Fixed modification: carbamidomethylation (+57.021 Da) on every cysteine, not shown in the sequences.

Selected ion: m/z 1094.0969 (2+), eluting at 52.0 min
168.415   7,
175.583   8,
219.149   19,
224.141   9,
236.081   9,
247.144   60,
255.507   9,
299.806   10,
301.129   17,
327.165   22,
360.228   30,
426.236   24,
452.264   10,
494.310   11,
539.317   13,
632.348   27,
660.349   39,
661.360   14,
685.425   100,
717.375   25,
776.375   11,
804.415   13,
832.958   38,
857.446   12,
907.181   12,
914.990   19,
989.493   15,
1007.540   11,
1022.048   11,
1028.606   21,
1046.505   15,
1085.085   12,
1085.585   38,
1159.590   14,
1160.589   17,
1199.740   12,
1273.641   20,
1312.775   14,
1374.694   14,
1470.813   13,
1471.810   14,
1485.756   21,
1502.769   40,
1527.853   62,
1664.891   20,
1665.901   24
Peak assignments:
  219.149 a2
  247.144 b2
  301.129 int. YH
  327.165 int. PTQ
  360.228 b3
  426.236 int. PTQV
  539.317 int. PTQVL
  660.349 b5
  685.425 y6
  717.375 b6
  804.415 b7
  832.958 y16^2
  857.446 b8-H2O
  989.493 b9
  1028.606 y9
  1046.505 b10
  1085.085 prec-H2O^2
  1085.585 prec-NH3^2
  1159.590 b11
  1160.589 b11 M+1
  1273.641 b12
  1312.775 y12
  1374.694 b13
  1470.813 y14
  1471.810 y14 M+1
  1485.756 b14-NH3
  1502.769 b14
  1527.853 y15
  1664.891 y16
  1665.901 y16 M+1
Leading candidate: VFIYHGSANGINTKPTQVLK (confidence 99%)
Precursor mass error: -2.5 ppm
Share of listed intensity explained: 81%
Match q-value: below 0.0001
Source protein: Integrin alpha-6 (ITGA6, P23229)
Organism: Homo sapiens
Precursor neutral mass: 2186.179 Da
Residues the ladder does not order: V1-F2, P15-K20

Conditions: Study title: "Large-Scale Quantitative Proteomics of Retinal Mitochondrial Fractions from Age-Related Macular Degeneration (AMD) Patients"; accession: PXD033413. Source organism: Homo sapiens. Recorded for this sample: material: retinal pigment epithelium, organelle-enriched fraction; clinical group: early AMD (Minnesota Grading System stage 2). Peptides were produced with trypsin as the protease. Acquired on Orbitrap Fusion Lumos.